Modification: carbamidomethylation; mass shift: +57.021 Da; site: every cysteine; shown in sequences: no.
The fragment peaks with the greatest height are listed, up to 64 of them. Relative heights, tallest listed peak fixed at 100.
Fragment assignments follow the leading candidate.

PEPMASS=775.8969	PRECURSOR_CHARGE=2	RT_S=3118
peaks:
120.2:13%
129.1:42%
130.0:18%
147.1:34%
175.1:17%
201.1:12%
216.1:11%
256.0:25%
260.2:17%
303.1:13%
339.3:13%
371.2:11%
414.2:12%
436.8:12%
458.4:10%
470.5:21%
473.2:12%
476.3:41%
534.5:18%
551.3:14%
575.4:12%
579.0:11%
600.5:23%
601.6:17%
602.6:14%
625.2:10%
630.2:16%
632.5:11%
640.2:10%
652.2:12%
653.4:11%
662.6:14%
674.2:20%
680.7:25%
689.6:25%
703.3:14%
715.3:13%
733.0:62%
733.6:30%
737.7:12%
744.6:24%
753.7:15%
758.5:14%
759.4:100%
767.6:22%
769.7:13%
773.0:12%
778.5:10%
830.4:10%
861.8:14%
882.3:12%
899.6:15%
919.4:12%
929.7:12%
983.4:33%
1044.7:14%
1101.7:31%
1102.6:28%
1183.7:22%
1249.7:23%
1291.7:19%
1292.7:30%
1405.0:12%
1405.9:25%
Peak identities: 120.2 imm. F, 129.1 y1-H2O, 147.1 y1 or a2, 175.1 b2, 260.2 y2, 303.1 b3, 551.3 y10²⁺, 600.5 y5, 1044.7 y9, 1101.7 y10, 1291.7 b12
Sequence: SSQFGDDVDRALLK, probability 99%
Theoretical neutral mass: 1549.7736 Da; Bond coverage: 6 of 13; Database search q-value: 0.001

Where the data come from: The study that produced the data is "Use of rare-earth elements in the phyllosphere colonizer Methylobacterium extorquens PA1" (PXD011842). The sample was obtained from Methylorubrum extorquens PA1. Digestion was done with trypsin. The mass spectrometer used was Orbitrap Fusion, with HCD as the fragmentation method. Fragment masses are of low resolution, good to about 0.5 m/z.